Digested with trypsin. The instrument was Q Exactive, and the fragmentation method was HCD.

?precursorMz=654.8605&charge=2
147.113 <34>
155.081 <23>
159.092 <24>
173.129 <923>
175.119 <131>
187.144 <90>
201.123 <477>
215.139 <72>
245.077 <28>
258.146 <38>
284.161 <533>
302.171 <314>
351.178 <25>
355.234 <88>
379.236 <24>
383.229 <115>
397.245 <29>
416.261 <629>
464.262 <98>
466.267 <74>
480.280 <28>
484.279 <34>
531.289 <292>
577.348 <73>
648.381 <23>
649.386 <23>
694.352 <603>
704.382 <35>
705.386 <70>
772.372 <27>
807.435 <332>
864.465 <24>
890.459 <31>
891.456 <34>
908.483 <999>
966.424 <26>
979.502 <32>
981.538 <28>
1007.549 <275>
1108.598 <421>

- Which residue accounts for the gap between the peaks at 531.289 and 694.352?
  The gap is 163.063, which matches tyrosine (Y), residue mass 163.063.

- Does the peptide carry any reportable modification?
  Yes, specifically deamidation on N8.

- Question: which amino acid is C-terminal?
  Arginine [R].

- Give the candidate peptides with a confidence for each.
  SITVTLYN(+0.98)GAIR
ID confidence: very strong
Lower-ranked matches: n/a

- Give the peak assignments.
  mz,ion
173.129,a2+
175.119,y1+
187.144,int. IT-CO
201.123,b2+
215.139,int. IT
284.161,b3-H2O+
302.171,b3+
383.229,b4-H2O+
416.261,y4+
484.279,b5-H2O+
531.289,y5+
694.352,y6+
807.435,y7+
891.456,y8-NH3+
908.483,y8+
1007.549,y9+
1108.598,y10+